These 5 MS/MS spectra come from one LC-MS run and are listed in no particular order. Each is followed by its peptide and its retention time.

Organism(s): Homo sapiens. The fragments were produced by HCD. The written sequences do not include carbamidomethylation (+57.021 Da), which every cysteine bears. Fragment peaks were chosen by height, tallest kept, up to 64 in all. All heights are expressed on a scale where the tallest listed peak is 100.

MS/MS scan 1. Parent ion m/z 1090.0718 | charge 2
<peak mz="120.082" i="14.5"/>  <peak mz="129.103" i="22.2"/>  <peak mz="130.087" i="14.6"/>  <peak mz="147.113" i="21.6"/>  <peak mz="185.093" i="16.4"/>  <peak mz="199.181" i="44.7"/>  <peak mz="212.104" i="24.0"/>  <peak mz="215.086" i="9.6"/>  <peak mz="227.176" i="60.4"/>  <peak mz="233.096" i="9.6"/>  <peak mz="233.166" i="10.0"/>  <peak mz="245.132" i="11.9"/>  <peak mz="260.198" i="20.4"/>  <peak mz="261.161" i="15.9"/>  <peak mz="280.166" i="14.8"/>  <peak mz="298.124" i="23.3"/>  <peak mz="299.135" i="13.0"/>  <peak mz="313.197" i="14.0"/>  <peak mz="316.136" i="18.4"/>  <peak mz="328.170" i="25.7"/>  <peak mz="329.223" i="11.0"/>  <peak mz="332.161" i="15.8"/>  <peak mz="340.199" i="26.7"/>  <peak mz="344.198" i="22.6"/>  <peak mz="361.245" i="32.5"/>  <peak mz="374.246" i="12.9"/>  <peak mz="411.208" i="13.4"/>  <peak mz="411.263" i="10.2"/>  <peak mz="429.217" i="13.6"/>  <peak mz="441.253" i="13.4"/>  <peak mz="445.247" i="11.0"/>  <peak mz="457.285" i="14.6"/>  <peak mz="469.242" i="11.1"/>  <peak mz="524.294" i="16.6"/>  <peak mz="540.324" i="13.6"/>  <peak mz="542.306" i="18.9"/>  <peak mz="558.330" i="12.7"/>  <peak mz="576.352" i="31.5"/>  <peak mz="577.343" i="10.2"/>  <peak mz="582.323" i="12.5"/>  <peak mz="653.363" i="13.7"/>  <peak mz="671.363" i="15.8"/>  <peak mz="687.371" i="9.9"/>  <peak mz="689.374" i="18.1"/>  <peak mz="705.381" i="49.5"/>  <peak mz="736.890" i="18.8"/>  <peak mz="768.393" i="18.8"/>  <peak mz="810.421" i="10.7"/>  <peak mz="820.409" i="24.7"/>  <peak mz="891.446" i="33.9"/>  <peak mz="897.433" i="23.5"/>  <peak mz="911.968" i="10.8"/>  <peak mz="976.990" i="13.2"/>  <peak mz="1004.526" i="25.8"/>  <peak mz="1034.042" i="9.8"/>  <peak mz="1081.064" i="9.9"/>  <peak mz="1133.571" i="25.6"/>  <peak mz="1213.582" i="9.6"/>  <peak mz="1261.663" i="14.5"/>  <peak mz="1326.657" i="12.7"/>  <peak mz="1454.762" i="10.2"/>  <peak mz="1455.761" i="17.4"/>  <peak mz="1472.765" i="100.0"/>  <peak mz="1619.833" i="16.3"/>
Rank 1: ILMTTFPNKELADESQTLK - 0.99
Matched peaks: 1472.765 -> y13, 227.176 -> b2, 705.381 -> y6, 199.181 -> a2, 891.446 -> y8, 361.245 -> y3, 340.199 -> int(PNK), 1004.526 -> y9, 1133.571 -> y10, 820.409 -> y7, 212.104 -> int(PN), 129.103 -> y1-H2O, 147.113 -> y1, 260.198 -> y2, 542.306 -> b5-H2O, 736.890 -> y13++, 689.374 -> b6-H2O, 1455.761 -> y13-H2O 13C, 1619.833 -> y14, 671.363 -> b12-H2O++, 130.087 -> y1-NH3, 1261.663 -> y11, 120.082 -> imm(F), 653.363 -> int(PNKELA), 441.253 -> b4-H2O, 976.990 -> y17++, 558.330 -> y5-H2O, 582.323 -> int(PNKEL), 245.132 -> int(LM), 469.242 -> int(PNKE), 810.421 -> y14++, 1454.762 -> y13-H2O, 687.371 -> y6-H2O, 1081.064 -> parent-H2O++, 215.086 -> int(MT-H2O), 233.096 -> int(MT)
RT: 46.8 min

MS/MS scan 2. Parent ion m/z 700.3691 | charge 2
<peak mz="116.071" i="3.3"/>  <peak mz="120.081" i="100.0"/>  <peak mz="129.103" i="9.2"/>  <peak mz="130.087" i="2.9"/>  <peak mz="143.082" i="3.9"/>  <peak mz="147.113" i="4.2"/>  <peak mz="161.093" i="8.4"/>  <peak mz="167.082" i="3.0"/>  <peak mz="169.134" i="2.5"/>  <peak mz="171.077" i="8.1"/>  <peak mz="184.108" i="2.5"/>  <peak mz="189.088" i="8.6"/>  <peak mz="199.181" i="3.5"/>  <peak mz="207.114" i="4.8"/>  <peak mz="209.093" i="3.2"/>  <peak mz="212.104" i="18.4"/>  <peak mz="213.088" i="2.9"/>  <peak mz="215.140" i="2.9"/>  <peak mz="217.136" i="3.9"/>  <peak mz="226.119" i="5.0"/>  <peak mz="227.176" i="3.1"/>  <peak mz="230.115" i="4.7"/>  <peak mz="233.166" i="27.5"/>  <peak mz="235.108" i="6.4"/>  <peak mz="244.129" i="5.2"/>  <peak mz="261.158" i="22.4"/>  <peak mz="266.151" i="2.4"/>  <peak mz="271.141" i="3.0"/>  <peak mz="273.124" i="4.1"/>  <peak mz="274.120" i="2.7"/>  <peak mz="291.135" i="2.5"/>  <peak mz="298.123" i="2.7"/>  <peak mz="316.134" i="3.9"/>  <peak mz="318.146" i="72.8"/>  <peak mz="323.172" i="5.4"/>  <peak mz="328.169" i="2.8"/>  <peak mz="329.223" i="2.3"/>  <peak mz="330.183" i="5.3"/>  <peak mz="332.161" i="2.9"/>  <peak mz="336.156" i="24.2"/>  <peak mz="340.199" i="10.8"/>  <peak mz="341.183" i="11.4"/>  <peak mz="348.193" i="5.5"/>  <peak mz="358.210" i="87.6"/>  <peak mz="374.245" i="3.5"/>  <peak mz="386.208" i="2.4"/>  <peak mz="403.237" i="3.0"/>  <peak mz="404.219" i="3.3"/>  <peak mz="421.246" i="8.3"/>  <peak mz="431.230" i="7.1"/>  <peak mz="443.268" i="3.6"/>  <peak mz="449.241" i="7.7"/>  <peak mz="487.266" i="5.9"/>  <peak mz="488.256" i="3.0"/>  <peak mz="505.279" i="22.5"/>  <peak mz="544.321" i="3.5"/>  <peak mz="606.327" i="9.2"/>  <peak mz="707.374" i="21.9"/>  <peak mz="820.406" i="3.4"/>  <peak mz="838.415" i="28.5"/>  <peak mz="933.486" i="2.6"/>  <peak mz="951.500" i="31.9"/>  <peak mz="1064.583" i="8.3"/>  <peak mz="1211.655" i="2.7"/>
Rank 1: TSFILMTTFPNK - 0.99
Matched peaks: 120.081 -> imm(F), 358.210 -> y3, 318.146 -> b3-H2O, 951.500 -> y8, 838.415 -> y7, 336.156 -> b3, 505.279 -> y4, 261.158 -> y2, 707.374 -> y6, 212.104 -> int(PN), 341.183 -> y3-NH3, 340.199 -> y3-H2O, 129.103 -> y1-H2O, 606.327 -> y5, 189.088 -> b2, 161.093 -> a2, 421.246 -> a4, 1064.583 -> y9, 171.077 -> b2-H2O, 449.241 -> b4, 431.230 -> b4-H2O, 235.108 -> int(SF), 487.266 -> y4-H2O, 348.193 -> int(SFI), 330.183 -> int(SFI-H2O), 244.129 -> y2-NH3, 207.114 -> int(SF-CO), 147.113 -> y1, 199.181 -> int(IL-CO), 544.321 -> b5-H2O, 374.245 -> int(FIL), 820.406 -> y7-H2O, 227.176 -> int(IL), 488.256 -> y4-NH3, 130.087 -> y1-NH3, 1211.655 -> y10, 933.486 -> y8-H2O, 184.108 -> int(PN-CO)
RT: 53.4 min

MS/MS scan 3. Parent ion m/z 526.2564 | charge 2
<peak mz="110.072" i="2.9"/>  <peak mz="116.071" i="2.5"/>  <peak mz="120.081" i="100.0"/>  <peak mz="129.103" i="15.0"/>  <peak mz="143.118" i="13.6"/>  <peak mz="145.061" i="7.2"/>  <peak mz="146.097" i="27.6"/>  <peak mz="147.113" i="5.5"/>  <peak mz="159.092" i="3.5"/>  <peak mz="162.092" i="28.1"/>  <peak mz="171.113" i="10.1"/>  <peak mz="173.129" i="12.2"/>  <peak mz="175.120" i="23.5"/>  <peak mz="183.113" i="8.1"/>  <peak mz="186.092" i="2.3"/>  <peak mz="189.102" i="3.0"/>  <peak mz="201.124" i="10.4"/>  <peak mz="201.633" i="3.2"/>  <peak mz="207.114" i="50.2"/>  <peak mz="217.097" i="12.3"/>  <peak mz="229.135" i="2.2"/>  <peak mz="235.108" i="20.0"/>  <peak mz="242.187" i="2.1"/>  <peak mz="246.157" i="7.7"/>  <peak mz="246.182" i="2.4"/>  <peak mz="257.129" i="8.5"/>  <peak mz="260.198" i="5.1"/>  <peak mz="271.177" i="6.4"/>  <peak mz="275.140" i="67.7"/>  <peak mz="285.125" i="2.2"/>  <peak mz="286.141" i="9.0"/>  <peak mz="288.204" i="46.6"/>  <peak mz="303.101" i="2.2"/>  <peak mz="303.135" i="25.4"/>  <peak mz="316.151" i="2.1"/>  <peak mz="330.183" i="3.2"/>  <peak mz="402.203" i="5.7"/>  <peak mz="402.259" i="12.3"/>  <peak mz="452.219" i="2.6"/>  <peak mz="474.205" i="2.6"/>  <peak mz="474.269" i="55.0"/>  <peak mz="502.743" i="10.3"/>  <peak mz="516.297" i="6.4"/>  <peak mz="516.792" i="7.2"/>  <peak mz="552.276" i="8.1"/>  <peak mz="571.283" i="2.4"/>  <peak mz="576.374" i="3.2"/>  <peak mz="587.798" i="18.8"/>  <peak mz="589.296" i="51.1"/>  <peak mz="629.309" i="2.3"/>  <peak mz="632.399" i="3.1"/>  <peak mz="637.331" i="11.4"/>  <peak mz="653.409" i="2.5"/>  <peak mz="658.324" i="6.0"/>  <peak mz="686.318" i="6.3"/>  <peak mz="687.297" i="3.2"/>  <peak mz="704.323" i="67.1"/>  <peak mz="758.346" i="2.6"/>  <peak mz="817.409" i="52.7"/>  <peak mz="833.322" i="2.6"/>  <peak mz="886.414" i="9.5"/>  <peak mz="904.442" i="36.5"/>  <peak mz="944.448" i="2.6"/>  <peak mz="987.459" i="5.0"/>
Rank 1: FSLDDGELR - 0.99
Matched peaks: 120.081 -> imm(F), 704.323 -> y6, 474.269 -> y4, 817.409 -> y7, 589.296 -> y5, 207.114 -> a2, 288.204 -> y2, 904.442 -> y8, 175.120 -> y1, 235.108 -> b2, 217.097 -> b2-H2O, 173.129 -> int(SL-CO), 201.124 -> int(SL), 183.113 -> int(SL-H2O), 271.177 -> y2-NH3, 686.318 -> y6-H2O, 687.297 -> y6-NH3, 330.183 -> b3-H2O, 571.283 -> y5-H2O, 316.151 -> int(SLD)
RT: 42.2 min

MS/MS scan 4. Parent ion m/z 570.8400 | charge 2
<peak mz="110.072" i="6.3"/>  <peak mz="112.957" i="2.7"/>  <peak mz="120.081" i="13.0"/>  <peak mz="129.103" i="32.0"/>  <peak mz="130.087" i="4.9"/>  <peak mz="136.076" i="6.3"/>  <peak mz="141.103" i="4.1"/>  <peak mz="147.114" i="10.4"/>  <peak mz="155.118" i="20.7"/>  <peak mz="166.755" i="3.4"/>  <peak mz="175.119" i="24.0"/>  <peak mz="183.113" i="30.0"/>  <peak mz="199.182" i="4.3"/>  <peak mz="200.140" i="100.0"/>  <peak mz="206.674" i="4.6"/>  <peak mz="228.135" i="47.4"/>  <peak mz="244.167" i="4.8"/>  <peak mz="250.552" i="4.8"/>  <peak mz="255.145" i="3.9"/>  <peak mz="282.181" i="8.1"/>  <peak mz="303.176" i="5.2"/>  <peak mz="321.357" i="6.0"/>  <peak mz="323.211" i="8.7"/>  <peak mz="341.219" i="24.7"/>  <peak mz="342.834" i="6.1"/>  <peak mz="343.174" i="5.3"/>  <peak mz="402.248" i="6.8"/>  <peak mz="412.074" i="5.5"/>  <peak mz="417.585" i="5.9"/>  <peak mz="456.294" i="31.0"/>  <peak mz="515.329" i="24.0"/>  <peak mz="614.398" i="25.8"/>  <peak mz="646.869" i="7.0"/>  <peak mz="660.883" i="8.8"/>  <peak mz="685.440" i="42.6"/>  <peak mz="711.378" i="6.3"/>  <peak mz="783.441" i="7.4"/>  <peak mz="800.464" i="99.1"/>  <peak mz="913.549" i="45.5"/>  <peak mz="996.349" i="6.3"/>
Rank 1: NLLN[Deamidated]AVIVQR - 0.99
Matched peaks: 200.140 -> a2, 800.464 -> y7, 228.135 -> b2, 913.549 -> y8, 685.440 -> y6, 614.398 -> y5, 341.219 -> b3, 515.329 -> y4, 175.119 -> y1, 323.211 -> b3-H2O, 783.441 -> y7-NH3, 402.248 -> y3, 303.176 -> y2
RT: 43.3 min

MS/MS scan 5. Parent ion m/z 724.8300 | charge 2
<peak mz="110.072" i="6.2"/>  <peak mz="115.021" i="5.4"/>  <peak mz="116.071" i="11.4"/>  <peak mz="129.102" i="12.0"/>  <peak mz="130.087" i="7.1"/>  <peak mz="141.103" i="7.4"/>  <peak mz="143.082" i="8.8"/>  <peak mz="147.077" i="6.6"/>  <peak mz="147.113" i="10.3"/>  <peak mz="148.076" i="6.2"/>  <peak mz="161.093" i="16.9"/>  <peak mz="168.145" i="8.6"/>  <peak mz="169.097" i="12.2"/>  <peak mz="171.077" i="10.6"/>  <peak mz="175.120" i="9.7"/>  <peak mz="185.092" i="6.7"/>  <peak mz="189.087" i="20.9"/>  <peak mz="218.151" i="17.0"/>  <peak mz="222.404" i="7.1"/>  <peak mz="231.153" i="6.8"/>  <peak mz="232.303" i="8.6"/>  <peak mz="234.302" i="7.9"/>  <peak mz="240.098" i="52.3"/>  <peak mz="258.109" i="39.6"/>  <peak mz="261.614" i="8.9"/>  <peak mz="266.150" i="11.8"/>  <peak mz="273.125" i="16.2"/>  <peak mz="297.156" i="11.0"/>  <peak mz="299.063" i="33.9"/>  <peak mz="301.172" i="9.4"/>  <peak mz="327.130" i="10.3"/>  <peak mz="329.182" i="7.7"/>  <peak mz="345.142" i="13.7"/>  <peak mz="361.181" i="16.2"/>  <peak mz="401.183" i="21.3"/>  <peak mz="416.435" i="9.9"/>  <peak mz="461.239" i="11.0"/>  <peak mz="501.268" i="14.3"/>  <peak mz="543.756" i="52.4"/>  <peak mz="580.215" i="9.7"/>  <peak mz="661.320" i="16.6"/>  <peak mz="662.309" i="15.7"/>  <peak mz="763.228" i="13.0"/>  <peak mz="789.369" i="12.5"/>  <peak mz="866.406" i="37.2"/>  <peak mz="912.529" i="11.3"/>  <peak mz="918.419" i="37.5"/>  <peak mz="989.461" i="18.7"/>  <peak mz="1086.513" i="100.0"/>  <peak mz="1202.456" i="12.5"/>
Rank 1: STSSPAQ[Deamidated]QAENEAK - 0.95
Matched peaks: 1086.513 -> y10, 543.756 -> y10++, 258.109 -> b3-H2O, 918.419 -> y8, 189.087 -> b2, 989.461 -> y9, 218.151 -> y2, 161.093 -> a2, 661.320 -> y6, 345.142 -> b4-H2O, 789.369 -> y7, 169.097 -> int(PA), 129.102 -> y1-H2O, 461.239 -> y4, 171.077 -> b2-H2O, 147.113 -> y1, 329.182 -> y3-H2O, 141.103 -> int(PA-CO), 130.087 -> y1-NH3, 185.092 -> int(SP)
RT: 38.7 min